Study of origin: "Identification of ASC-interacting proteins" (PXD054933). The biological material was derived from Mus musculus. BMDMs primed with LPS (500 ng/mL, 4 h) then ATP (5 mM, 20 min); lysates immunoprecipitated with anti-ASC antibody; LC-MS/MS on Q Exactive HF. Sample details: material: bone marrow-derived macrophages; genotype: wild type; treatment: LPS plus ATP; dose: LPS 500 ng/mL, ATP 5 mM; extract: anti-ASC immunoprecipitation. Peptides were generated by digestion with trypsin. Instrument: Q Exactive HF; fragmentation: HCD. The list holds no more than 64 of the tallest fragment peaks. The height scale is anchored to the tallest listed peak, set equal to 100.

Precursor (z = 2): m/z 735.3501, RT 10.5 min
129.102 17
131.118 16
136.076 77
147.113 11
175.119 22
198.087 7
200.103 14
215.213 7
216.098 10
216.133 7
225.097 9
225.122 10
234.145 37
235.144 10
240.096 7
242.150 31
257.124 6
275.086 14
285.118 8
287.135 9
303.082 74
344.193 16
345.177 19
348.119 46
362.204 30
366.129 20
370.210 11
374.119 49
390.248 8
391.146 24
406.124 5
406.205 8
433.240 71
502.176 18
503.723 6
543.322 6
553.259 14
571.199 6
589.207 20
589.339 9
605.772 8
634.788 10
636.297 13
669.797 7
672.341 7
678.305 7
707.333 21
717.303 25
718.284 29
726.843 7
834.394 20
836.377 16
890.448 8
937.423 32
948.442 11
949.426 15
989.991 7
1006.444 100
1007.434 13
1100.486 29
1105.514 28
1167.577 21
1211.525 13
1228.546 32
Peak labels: 136.076 = imm Y; 175.119 = y1; 225.122 = b2-NH3; 242.150 = b2; 370.210 = b3; 406.205 = y4; 605.772 = y11-H2O++; 636.297 = y6; 669.797 = y12-H2O++; 707.333 = y7; 726.843 = prec-NH3++; 834.394 = b7; 836.377 = y8; 937.423 = y9; 1100.486 = y10; 1211.525 = y11-NH3; 1228.546 = y11
Likeliest peptide: LQQYTQ(deam)ATESSGR
ID confidence: confident, 99%
Alternative assignments: none close
Formula: C60H96N18O25
Calculated mass: 1468.6794 Da
Share of listed intensity explained: 28%
Bonds covered: 8 of 12
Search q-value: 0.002
Neutral mass: 1468.686 Da
Residues whose order the peaks leave open: L1-Q2, T8-E9, S10-G12